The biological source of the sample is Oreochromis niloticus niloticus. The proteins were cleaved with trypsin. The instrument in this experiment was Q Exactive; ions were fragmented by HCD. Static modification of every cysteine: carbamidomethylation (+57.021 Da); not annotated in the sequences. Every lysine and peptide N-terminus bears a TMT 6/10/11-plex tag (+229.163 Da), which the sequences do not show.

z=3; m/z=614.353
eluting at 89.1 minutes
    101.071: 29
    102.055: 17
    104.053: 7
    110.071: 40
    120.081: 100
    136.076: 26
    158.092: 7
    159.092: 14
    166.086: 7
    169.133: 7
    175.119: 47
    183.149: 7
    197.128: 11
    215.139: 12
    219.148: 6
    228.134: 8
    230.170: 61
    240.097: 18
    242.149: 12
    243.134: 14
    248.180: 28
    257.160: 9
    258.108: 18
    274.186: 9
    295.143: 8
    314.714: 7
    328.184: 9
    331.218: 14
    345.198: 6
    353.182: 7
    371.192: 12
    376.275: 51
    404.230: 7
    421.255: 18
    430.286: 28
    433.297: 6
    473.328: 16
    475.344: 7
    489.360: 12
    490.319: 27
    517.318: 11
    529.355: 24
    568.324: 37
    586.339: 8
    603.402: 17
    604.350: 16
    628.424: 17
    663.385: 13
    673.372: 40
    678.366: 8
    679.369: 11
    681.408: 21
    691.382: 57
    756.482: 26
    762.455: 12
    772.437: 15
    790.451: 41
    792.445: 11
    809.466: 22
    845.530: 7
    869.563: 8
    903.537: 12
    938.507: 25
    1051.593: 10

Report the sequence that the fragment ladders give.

The precursor is at m/z 614.353, its charge is 3+, and its neutral mass is 1840.037 Da.

y ladder (C-terminus first), start = water + proton (19.018):
y1 175.119: +156.101 = R
y2 274.186: +99.067 = V
y3 421.255: +147.069 = F
y4 568.324: +147.069 = F
y5 681.408: +113.084 = L/I
y6 809.466: +128.058 = Q
y7 938.507: +129.041 = E
y8 1051.593: +113.086 = L/I
MH+ - last y ion: 789.45 = an unassigned stretch

b-ion series, N-terminus onward, starting at 1.007 (a proton):
b1 331.218: +330.211 = T with the terminal +229.16
b2 430.286: +99.068 = V
b3 517.318: +87.032 = S
b4 604.350: +87.032 = S
b5 691.382: +87.032 = S
b6 790.451: +99.069 = V
b7 903.537: +113.086 = L/I

We match the spectrum to TVSSSVIEQLFFVR, calculated mass 1840.030 Da. The ladders do not distinguish L from I.

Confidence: 99%
Ions assigned:
Imm-Q	101.07
Imm-E	102.06
Imm-F	120.08
y1-17	158.09
y1	175.12
int IE-28	215.14
intact tag	230.17
int EQ-18	240.10
int QL	242.15
int IE	243.13
y2-17	257.16
int EQ	258.11
y2	274.19
int FF	295.14
b1	331.22
int IEQ-18	353.18
int IEQ	371.19
y3-17	404.23
y3	421.26
b2	430.29
b3	517.32
y4	568.32
b4-18	586.34
b4	604.35
a5	663.39
b5-18	673.37
y5	681.41
b5	691.38
a6	762.46
b6-18	772.44
b6	790.45
y6-17	792.45
y6	809.47
b7	903.54
y7	938.51
y8	1051.59
Probably co-isolated: SIVVQLQEILNK, charge 3, m/z 614.72; its peaks: y1 376.28, y2 490.32, b3 529.36, y3 603.40, b4 628.42, b5 756.48, y5 845.53, b6 869.56